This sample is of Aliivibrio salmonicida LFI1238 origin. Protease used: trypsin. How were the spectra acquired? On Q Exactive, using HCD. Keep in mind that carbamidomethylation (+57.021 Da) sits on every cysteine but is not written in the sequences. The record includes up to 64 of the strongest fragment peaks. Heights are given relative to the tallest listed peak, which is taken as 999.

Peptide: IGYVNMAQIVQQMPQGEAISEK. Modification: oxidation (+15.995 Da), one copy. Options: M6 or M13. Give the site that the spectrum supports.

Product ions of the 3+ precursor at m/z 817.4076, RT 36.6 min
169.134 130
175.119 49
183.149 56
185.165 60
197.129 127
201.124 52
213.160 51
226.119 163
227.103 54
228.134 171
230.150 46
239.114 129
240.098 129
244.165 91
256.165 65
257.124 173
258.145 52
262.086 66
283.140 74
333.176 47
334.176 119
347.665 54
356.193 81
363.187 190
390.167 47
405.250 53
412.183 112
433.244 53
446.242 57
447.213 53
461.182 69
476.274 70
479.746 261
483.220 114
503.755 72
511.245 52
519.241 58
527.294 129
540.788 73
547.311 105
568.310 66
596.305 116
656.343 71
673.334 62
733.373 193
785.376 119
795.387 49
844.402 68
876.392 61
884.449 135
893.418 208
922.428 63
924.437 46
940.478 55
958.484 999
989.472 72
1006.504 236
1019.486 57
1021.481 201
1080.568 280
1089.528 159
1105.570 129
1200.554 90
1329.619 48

The site is M6: IGYVNM[+15.9949]AQIVQQMPQGEAISEK. It is M6, and not M13, that fits b8 at 893.418, b9 at 1006.504 and y10 at 1089.528.

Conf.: 99%
Explained peaks:
- 185.165: internal-IV-CO
- 201.124: internal-IS
- 213.160: internal-IV
- 226.119: internal-PQ
- 228.134: internal-VQ
- 257.124: internal-QQ
- 258.145: y2-H2O
- 262.086: internal-NM[+15.9949]
- 283.140: internal-PQG
- 334.176: b3
- 356.193: internal-VQQ
- 363.187: y3
- 405.250: a4
- 412.183: internal-PQGE
- 433.244: b4
- 461.182: internal-NM[+15.9949]AQ
- 476.274: y4
- 479.746: y9++
- 483.220: internal-PQGEA
- 547.311: y5
- 596.305: internal-PQGEAI
- 673.334: y12++
- 733.373: y7
- 844.402: y8-NH3
- 876.392: b8-NH3
- 893.418: b8
- 940.478: y9-H2O
- 958.484: y9
- 989.472: b9-NH3
- 1006.504: b9
- 1089.528: y10
- 1105.570: b10
- 1200.554: y11-NH3
Probably co-isolated: IKPVGQVYLASDVPVVEEPTGPR (3+, m/z 817.45): y1 175.119, y5 527.294, y7 785.376, y8 884.449, y10 1080.568